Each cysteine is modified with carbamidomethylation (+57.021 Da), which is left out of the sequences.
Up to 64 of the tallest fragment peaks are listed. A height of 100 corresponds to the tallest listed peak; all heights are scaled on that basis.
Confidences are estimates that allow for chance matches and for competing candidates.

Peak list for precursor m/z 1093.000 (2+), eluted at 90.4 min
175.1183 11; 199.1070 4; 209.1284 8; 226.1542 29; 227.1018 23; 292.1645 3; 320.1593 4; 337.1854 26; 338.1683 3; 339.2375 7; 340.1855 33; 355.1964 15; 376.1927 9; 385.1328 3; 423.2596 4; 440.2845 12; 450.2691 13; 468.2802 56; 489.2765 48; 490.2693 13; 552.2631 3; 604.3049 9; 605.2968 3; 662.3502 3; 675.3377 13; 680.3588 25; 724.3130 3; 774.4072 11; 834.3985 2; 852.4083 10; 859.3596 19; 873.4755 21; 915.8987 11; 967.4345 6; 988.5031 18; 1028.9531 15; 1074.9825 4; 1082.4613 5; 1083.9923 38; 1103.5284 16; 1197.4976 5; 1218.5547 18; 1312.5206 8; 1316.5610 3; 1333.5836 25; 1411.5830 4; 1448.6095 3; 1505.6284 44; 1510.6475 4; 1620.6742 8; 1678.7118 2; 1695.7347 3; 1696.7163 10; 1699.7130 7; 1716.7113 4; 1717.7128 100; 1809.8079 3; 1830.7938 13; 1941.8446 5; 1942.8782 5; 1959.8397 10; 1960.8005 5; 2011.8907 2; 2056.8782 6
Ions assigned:
| m/z | ion |
|---|---|
| 175.1183 | y1 |
| 376.1927 | y3 |
| 489.2765 | y4 |
| 604.3049 | y5 |
| 675.3377 | y6 |
| 774.4072 | y7 |
| 873.4755 | y8 |
| 988.5031 | y9 |
| 1103.5284 | y10 |
| 552.2631 | y10++ |
| 1218.5547 | y11 |
| 1333.5836 | y12 |
| 1448.6095 | y13 |
| 1505.6284 | y14 |
| 1717.7128 | y16 |
| 859.3596 | y16++ |
| 1830.7938 | y17 |
| 915.8987 | y17++ |
| 1959.8397 | y18 |
| 2056.8782 | y19 |
| 1028.9531 | y19++ |
| 226.1542 | b2 |
| 355.1964 | b3 |
| 468.2802 | b4 |
| 680.3588 | b6 |
| 852.4083 | b8 |
| 967.4345 | b9 |
| 1082.4613 | b10 |
| 1197.4976 | b11 |
| 1312.5206 | b12 |
| 1411.5830 | b13 |
| 1510.6475 | b14 |
| 1696.7163 | b16 |
| 1809.8079 | b17 |
| 1316.5610 | y12-NH3 |
| 1699.7130 | y16-H2O |
| 209.1284 | b2-NH3 |
| 337.1854 | b3-H2O |
| 338.1683 | b3-NH3 |
| 450.2691 | b4-H2O |
| 662.3502 | b6-H2O |
| 834.3985 | b8-H2O |
| 1678.7118 | b16-H2O |
| 440.2845 | a4 |
| 1083.9923 | parent-H2O++ |
| 199.1070 | PE-CO internal |
| 227.1018 | PE internal |
| 340.1855 | PEL internal |
| 385.1328 | PDGD internal |
ID: KPELPDGDN[Deamidated]DDDVVADISNR, almost certain, 99%
Formula: C89H141N25O39; Monoisotopic mass: 2183.9819 Da; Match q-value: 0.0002; Protein's organism: Mus musculus; Observed mass: 2183.985 Da; Residues whose order the peaks leave open: P5-D6, S18-N19

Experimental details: The origin of the sample is Mus musculus. Experimental condition: strain: Pkd1 flox/flox; Pax8rtTA; TetOCre; material: primary kidney cell culture; extract: anti-Anks3 immunoprecipitate, 75 kDa gel band. The protease used was trypsin. Acquisition was done on Q Exactive Plus.